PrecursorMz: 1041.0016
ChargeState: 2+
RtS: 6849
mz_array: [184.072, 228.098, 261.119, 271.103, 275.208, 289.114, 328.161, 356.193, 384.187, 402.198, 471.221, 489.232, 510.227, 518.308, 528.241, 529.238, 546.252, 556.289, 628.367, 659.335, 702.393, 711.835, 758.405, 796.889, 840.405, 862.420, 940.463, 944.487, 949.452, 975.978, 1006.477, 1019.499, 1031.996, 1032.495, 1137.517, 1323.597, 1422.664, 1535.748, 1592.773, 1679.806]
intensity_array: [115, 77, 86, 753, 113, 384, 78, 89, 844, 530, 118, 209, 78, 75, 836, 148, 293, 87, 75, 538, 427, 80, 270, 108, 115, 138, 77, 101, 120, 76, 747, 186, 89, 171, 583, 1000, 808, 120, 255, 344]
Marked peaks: {"275.208": "y2 +KK", "518.308": "y4 +GW", "702.393": "y6 +PS", "862.420": "y7 +C[+57.0215]", "949.452": "y8 +S", "1006.477": "y9 +G", "1137.517": "y10 +M", "1323.597": "y11 +W", "1422.664": "y12 +V", "711.835": "y12++", "1535.748": "y13 +I", "1592.773": "y14 +G", "796.889": "y14++", "1679.806": "y15 +S", "840.405": "y15++", "940.463": "y17++ +SL", "975.978": "y18++ +A", "289.114": "b3 +[+43.0058]-SAS", "402.198": "b4 +L", "489.232": "b5 +S", "546.252": "b6 +G", "659.335": "b7 +I", "758.405": "b8 +V", "944.487": "b9 +W", "184.072": "b2-H2O", "271.103": "b3-H2O", "384.187": "b4-H2O", "471.221": "b5-H2O", "528.241": "b6-H2O", "261.119": "a3", "1031.996": "precursor-H2O++", "1032.495": "precursor-NH3++", "556.289": "int. PSGWK"}
Candidate sequences:
  [+43.0058]-SASLSGIVWMGSC[+57.0215]PSGWKK 0.90
Mods: carbamylation on the N-terminus and carbamidomethylation on C13
Formula: C91H141N25O27S2
Calculated monoisotopic mass: 2079.9870 Da
Error: +0.8 ppm
Matched intensity: 94%
Cleavages seen: 15 of 18

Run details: The specimen is from Nematostella vectensis. Cleavage enzyme: trypsin. Recorded with HCD fragmentation (instrument: Q Exactive).